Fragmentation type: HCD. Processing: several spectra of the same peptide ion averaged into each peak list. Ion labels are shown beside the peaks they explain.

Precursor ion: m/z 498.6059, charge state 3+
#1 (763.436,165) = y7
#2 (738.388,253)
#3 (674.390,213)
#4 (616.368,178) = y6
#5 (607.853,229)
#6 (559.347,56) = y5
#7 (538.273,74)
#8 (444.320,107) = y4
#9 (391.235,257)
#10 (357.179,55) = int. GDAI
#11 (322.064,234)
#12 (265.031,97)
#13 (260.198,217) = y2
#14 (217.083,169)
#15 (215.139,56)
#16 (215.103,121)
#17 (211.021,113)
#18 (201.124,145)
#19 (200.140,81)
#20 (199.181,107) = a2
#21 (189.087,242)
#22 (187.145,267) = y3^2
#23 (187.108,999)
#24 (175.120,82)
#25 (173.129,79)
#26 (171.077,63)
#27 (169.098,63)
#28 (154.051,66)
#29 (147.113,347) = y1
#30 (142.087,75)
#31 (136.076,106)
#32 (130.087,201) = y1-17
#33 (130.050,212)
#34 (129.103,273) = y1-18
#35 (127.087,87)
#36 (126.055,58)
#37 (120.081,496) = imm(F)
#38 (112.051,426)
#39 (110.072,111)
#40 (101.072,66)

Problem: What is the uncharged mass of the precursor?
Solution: The value is 1492.796 Da, the product of (m/z − 1.00728) and 3.

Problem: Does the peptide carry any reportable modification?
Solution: Yes, it bears carbamidomethylation on C4.

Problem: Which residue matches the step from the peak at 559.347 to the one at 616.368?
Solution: The spacing of 57.021 matches glycine (G), whose residue mass is 57.021.

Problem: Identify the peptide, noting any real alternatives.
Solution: LLKC(+57.02)SEFGDAIIK
Confidence: 99%
Next best: -

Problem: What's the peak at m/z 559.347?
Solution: The signal at m/z 559.347 corresponds to y5, namely the last 5 residues (DAIIK), charge 1+.

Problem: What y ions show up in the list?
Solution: y1, y2, y3, y4, y5, y6 and y7.